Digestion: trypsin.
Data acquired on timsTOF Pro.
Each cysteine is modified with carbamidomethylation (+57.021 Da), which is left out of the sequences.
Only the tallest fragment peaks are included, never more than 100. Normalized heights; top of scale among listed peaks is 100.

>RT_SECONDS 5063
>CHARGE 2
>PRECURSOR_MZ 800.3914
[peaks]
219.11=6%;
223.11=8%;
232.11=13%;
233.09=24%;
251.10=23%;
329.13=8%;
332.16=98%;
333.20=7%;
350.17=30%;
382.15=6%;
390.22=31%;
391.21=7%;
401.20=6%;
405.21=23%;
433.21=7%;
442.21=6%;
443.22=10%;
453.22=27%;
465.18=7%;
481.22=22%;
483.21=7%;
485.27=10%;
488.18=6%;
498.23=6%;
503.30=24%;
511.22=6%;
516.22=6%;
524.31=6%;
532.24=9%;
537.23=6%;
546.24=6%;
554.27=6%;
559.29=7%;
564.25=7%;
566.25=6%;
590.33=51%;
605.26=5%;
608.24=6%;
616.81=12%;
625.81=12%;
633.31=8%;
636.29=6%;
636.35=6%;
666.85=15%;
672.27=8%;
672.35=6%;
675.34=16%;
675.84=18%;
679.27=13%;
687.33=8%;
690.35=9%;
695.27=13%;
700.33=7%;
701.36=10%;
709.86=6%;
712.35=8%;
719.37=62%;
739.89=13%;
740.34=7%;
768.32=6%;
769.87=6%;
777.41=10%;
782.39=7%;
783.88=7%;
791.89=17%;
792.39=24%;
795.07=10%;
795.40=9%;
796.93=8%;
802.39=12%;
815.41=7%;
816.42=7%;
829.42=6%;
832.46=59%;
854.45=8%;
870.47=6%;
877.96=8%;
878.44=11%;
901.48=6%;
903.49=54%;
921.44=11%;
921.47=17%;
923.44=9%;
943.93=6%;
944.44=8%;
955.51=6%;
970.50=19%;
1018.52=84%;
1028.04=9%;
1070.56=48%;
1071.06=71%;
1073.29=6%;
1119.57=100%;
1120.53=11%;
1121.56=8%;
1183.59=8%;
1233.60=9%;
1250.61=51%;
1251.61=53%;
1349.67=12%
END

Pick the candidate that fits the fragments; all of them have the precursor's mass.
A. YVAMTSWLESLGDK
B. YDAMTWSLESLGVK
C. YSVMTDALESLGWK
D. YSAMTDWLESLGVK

Option C, YSVMTDALESLGWK.

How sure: 99%
Peak annotations: y10 at 1119.57, b3-H2O at 332.16, y9 at 1018.52, y6 at 719.37, y7 at 832.46, y8 at 903.49, y11 M+1 at 1251.61, y5 at 590.33, y11 at 1250.61, y3 at 390.22, b3 at 350.17, a4 at 453.22, precursor-NH3^2 M+1 at 792.39, y4 at 503.30, b2-H2O at 233.09, b2 at 251.10, b4 at 481.22, y12^2 M+1 at 675.84, precursor-NH3^2 at 791.89, y12^2 at 675.34, b6-H2O at 679.27, y11-H2O^2 at 616.81, y11^2 at 625.81, y12 at 1349.67, y6-H2O at 701.36, a2 at 223.11, y2 at 333.20, b5-H2O at 564.25, y13-H2O^2 at 709.86, internal TDAL at 401.20, b7 at 768.32